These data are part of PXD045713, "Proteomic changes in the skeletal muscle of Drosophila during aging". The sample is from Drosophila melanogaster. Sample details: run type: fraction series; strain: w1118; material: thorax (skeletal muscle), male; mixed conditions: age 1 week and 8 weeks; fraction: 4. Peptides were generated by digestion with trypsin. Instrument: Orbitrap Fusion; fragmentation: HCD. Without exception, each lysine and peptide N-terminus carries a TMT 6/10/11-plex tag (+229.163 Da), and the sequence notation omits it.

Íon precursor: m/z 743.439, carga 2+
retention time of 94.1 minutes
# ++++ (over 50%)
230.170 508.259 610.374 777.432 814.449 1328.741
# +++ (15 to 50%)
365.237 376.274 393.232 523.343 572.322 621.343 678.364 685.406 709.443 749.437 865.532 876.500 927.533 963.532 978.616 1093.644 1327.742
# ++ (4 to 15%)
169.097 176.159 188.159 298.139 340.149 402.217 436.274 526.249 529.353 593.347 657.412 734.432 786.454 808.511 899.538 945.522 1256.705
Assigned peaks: y1 (376.274); y2 (523.343); y3 (610.374); y4 (709.443); y5 (808.511); y6 (865.532); y7 (978.616); y8 (1093.644); b1 (393.232); b2 (508.259); b3 (621.343); b4 (678.364); b5 (777.432); b6 (876.500); b7 (963.532); b7-H2O (945.522); a1 (365.237); a3 (593.347); a5 (749.437); prec-H2O^2 (734.432); cleaved tag (230.170)
Match: YDLGVVSFK (prob. 0.99)
Chemical formula: C65[13C]8H114N12[15N]2O18
Theoretical neutral mass: 1484.8645 Da
Share of listed intensity explained: 67%
Bond coverage: 8 of 8
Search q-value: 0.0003
Precursor neutral mass: 1484.863 Da